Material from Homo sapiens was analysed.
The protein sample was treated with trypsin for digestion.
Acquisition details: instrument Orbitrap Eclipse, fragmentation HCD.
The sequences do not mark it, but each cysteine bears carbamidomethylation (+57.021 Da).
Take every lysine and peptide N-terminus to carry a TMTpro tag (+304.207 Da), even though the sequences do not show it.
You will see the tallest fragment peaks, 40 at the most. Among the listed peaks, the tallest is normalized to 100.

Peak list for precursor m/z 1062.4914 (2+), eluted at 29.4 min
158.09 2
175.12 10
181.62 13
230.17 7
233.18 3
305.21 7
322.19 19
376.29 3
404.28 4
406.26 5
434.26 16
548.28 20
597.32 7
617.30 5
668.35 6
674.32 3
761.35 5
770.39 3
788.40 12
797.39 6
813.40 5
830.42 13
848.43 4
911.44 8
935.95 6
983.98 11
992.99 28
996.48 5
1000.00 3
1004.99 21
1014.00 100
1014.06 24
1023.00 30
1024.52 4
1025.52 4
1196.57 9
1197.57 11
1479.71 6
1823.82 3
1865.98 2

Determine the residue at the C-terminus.
Residue: arginine (R).

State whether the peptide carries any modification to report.
Yes. What should be reported: phosphorylation on S11.

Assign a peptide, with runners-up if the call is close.
EYAENIGDGRS[+79.9663]PEFR (confidence 0.99)

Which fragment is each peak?
158.09 = y1-17 | 175.12 = y1 | 305.21 = cleaved tag | 322.19 = y2 | 406.26 = a1 | 434.26 = b1 | 548.28 = y4 | 597.32 = b2 | 617.30 = y5-98 | 668.35 = b3 | 797.39 = b4 | 830.42 = y7-98 | 911.44 = b5 | 1024.52 = b6 | 1025.52 = b6+i | 1196.57 = b8 | 1197.57 = b8+i

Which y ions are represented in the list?
y1, y2 and y4.

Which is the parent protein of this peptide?
Beta-catenin-like protein 1 (CTNNBL1, Q8WYA6), residues 535 to 549.